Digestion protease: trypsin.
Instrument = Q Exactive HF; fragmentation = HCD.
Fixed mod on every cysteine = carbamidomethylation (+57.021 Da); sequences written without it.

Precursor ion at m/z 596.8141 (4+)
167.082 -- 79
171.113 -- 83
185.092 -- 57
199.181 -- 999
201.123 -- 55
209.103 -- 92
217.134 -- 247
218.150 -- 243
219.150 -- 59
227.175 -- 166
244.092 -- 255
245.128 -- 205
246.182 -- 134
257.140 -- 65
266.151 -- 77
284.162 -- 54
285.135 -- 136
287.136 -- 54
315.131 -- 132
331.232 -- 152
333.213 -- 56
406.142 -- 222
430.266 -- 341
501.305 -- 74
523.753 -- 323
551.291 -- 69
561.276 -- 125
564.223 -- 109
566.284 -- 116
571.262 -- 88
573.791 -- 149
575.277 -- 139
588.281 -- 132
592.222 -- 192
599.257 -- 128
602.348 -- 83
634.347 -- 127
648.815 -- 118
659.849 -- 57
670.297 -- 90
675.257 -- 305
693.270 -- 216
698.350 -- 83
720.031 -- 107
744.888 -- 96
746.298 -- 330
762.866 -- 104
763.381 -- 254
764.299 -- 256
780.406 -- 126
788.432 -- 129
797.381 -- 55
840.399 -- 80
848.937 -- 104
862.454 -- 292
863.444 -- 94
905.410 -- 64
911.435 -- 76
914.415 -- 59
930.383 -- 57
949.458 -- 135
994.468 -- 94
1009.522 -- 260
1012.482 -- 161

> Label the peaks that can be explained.
a2 199.18, y8 862.45, y9 1009.52, internal-GAD 244.09, y7 763.38, y2 218.15, b2 227.18, y3 331.23, y10²⁺ 573.79, internal-GADA 315.13, y6 634.35, y15²⁺ 780.41, y16³⁺ 566.28, y21³⁺ 720.03, y16²⁺ 848.94, y14²⁺ 744.89, y2-NH3 201.12

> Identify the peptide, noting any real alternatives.
1) LLGADAFHAGLATHFVESSELAK | 0.99